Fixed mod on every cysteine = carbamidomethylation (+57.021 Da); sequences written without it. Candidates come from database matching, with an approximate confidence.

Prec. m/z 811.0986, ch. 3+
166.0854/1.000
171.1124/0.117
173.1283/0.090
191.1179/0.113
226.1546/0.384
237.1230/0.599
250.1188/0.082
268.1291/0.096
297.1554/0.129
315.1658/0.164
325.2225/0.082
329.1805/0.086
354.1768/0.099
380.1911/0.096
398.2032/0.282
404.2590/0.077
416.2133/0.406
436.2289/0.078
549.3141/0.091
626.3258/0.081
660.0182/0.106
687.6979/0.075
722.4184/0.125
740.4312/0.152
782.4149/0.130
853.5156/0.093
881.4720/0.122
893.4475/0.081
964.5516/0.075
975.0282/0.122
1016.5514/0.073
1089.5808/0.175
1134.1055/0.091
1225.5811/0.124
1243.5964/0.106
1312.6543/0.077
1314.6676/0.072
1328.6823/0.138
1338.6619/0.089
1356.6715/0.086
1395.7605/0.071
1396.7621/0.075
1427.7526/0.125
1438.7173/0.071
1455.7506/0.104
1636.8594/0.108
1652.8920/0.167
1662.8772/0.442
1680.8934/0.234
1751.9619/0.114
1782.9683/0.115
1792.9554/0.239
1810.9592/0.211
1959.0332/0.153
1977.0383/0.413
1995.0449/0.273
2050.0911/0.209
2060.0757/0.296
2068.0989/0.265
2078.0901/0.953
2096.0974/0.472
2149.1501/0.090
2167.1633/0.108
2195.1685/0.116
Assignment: EGKTPKVIENAEGVRTTPSTVAF - fairly confident
Modified residues: none
Formula: C106H175N29O36
Theoretical neutral mass: 2430.2755 Da
Mass error: -0.6 ppm
Explained intensity: 59%
Cleavages seen: 9 of 22
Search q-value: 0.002
Taxon: Caenorhabditis elegans
Peptide ends: one end was not made by the enzyme
Residues whose order the peaks leave open: E1-K3, P5-V7, E9-T17, P18-S19
Peak labels: 166.0854 (y(1)); 237.1230 (y(2)); 315.1658 (b(3)); 416.2133 (b(4)); 740.4312 (b(7)); 853.5156 (b(8)); 1810.9592 (b(17)); 1995.0449 (b(19)); 2096.0974 (b(20)); 2195.1685 (b(21)); 297.1554 (b(3)-H2O); 398.2032 (b(4)-H2O); 722.4184 (b(7)-H2O); 964.5516 (b(9)-H2O); 1792.9554 (b(17)-H2O); 1977.0383 (b(19)-H2O); 2078.0901 (b(20)-H2O); 1089.5808 (b(21)-NH3 2+); 1782.9683 (a(17)); 2068.0989 (a(20)); 2167.1633 (a(21)); 171.1124 (VA internal); 226.1546 (PK internal); 325.2225 (PKV internal)

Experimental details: The sample comes from Caenorhabditis elegans. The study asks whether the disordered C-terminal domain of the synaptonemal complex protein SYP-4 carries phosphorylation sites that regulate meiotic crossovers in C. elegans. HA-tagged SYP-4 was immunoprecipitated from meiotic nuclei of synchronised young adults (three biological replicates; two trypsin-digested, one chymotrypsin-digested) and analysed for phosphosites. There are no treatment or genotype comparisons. Experimental condition: strain: syp-4::ha(ie29); gfp::cosa-1(meIs8); genotype: HA-tagged SYP-4, GFP-tagged COSA-1; material: meiotic nuclei from germline; time: young adult (48 hours after L1); medium: peptone-enriched nematode growth medium with E. coli OP50; treatment: bait: anti-HA antibody (SYP-4::HA); extract: anti-HA immunoprecipitation, in-gel digestion. The protein sample was treated with chymotrypsin for digestion.